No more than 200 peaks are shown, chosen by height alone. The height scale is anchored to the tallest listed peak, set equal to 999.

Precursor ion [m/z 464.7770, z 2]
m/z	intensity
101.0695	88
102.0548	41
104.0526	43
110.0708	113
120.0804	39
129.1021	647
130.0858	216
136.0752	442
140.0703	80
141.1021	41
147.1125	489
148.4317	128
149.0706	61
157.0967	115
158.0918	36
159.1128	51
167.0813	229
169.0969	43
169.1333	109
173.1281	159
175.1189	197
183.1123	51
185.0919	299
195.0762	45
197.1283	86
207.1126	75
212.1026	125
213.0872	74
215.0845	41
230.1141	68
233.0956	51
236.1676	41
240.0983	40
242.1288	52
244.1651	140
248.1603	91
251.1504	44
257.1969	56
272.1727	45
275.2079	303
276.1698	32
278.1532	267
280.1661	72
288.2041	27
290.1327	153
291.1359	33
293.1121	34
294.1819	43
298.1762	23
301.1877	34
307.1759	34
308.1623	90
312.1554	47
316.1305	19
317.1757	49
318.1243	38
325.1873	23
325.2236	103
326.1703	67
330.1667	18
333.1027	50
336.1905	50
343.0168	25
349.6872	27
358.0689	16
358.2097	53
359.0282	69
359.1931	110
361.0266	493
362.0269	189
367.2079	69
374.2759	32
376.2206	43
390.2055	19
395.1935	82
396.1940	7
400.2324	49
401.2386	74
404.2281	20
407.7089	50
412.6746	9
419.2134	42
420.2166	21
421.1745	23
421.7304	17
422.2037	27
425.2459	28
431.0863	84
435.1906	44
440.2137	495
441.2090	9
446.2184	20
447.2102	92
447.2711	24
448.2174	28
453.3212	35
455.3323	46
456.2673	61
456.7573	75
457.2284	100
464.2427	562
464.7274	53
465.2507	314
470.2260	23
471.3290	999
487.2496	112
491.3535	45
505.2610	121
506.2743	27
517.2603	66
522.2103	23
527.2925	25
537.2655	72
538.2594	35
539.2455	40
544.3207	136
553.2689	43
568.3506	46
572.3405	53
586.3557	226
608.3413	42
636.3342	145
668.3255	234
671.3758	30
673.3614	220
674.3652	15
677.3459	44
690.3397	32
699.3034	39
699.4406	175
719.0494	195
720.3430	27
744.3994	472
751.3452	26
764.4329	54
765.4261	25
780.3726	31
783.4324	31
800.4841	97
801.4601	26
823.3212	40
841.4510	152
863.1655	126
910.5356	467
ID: QTLDPVKK
Confidence: 99%
Also possible: -
Mods: none
Molecular formula: C41H73N11O13
Bond coverage: 7 of 7
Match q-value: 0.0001
Protein: Uncharacterized protein (g.27094, A0A1B6F5Q6)
Protein positions: 311-318
Measured neutral mass: 927.539 Da
Residues whose order the peaks leave open: none
Annotation: 101.0695 -> a1+, 129.1021 -> y1-H2O+, 130.0858 -> y1-NH3+, 147.1125 -> y1+, 212.1026 -> b2-H2O+, 213.0872 -> b2-NH3+, 230.1141 -> b2+, 236.1676 -> y4++, 257.1969 -> y2-H2O+, 275.2079 -> y2+, 312.1554 -> DPV internal, 325.1873 -> b3-H2O+, 325.2236 -> PVK internal, 326.1703 -> b3-NH3+, 330.1667 -> TLD internal, 374.2759 -> y3+, 440.2137 -> b4-H2O+, 453.3212 -> y4-H2O+, 456.2673 -> prec-NH3++, 471.3290 -> y4+, 537.2655 -> b5-H2O+, 568.3506 -> y5-H2O+, 586.3557 -> y5+, 636.3342 -> b6-H2O+, 699.4406 -> y6+, 764.4329 -> b7-H2O+, 800.4841 -> y7+

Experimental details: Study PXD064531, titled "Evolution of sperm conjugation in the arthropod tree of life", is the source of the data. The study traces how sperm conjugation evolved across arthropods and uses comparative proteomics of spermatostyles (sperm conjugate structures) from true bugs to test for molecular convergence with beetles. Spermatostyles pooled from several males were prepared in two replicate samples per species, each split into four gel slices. The sample: organism: Cuerna striata; material: spermatostyles (pooled from several males); extract: SDS-PAGE gel slice, in-gel tryptic digest; fraction: gel slice 2. Enzymatic digestion was performed using trypsin. Acquired on Orbitrap Fusion Lumos.